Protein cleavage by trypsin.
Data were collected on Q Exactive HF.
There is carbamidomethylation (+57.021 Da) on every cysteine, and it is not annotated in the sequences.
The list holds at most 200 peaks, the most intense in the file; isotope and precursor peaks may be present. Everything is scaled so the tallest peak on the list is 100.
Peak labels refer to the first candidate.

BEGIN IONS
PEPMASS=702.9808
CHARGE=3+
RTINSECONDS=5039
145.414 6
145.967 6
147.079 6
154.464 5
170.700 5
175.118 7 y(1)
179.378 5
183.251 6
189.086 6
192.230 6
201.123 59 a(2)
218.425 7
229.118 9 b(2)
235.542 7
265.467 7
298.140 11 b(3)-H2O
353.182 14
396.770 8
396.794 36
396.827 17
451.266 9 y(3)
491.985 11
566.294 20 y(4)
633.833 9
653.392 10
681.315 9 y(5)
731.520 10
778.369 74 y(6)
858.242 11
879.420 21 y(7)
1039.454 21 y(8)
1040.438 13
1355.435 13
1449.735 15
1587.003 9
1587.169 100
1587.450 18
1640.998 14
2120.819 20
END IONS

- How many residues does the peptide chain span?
  17 residues long.

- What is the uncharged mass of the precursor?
  (m/z − 1.00728) × 3 = 2105.921 Da.

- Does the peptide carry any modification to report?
  Modifications to report: none.

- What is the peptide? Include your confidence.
    DLSITDEFFCTPDDLYR [almost certain]

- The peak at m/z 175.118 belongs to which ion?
  m/z 175.118: y(1), the last residue (R), charge 1+.